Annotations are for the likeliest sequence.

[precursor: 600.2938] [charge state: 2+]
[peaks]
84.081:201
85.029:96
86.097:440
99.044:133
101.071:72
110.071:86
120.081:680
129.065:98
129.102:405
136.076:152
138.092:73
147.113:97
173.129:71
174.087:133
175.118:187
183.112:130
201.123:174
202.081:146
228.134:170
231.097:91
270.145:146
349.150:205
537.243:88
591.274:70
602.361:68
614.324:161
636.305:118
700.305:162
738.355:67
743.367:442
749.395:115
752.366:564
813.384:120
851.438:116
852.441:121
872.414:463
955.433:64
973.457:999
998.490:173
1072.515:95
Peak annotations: y1 175.118, y6 752.366, y7 851.438, b2 202.081, b3 349.150, a2 174.087, imm. F 120.081, y7 13C 852.441
Candidate: NSFVTTNFNR
Est. probability: 0.90
Theoretical neutral mass: 1198.5731 Da; Matched intensity: 27%; Bond coverage: 4 of 9; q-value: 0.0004; From protein: Carboxypeptidase-like regulatory domain-containing protein (SAMN05444388_105209, A0A1M5P2J0); Measured neutral mass: 1198.573 Da; Residues whose order the peaks leave open: N1-S2, T5-N9

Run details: Origin (species): Flavobacterium johnsoniae. Sample conditions: strain: CJ1827 (streptomycin-resistant derivative of ATCC 17061); material: cell lysate; medium: Casitone Yeast Extract (CYE); extract: anti-GFP co-immunoprecipitation after DSSO cross-linking. The peptides result from digestion with trypsin. Instrument | Q Exactive Plus. Where isotope peaks gave a fragment's charge, it was converted to its singly charged m/z.